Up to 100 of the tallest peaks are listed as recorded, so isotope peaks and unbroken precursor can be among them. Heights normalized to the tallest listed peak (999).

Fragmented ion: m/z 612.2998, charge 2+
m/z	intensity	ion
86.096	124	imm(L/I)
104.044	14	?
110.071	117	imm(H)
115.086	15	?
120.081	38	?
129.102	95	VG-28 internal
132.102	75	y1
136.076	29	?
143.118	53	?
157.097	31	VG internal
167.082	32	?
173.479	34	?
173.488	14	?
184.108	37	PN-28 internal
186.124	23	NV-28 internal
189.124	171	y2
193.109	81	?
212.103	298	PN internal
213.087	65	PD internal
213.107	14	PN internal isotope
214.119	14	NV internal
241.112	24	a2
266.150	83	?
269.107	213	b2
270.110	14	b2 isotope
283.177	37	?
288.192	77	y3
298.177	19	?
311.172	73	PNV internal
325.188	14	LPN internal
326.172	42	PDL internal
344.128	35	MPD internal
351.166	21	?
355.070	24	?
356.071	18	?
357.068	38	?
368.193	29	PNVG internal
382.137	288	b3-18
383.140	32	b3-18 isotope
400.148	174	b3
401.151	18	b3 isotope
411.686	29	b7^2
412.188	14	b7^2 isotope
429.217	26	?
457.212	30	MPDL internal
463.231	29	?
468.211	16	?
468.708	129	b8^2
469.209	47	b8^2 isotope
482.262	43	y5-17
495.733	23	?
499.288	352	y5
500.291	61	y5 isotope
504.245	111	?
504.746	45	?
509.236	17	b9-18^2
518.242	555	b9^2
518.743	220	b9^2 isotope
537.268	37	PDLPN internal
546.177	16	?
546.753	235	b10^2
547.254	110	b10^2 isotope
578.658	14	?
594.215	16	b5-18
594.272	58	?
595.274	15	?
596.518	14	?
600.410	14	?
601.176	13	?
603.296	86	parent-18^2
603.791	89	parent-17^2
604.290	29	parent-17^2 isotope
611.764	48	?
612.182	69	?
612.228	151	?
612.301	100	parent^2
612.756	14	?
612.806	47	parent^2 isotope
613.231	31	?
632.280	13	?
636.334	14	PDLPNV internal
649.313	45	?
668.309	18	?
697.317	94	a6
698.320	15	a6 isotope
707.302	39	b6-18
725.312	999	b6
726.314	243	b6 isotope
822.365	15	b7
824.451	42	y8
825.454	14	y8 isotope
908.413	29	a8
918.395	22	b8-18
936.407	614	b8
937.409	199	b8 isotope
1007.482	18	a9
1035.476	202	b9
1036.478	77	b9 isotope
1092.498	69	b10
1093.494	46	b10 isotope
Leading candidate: HMMPDLPNVGL (0.99)
PTMs: none
Chemical formula: C53H86N14O15S2
Intensity explained: 84%
Bonds covered: 7 of 10
Source protein: Elongator complex protein 3 (ELP3, Q9H9T3)
Organism: Homo sapiens
Observed mass: 1222.585 Da
Order not shown by the fragments: H1-M2, P4-L6

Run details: The analysed material came from Homo sapiens. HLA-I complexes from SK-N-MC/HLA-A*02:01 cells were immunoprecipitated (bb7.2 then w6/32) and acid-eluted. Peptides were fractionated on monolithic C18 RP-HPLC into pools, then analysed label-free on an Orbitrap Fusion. The sample: run type: fraction series; strain: SK-N-MC expressing HLA-A*02:01; material: cells; health: Ewing sarcoma; treatment: interferon gamma; dose: 100 IU/mL; time: 24 h; extract: HLA class I peptides (bb7.2 immunoprecipitation); fraction: 7. Enzyme field: none; sample not digested. Spectra were acquired by HCD fragmentation; the instrument was Orbitrap Fusion.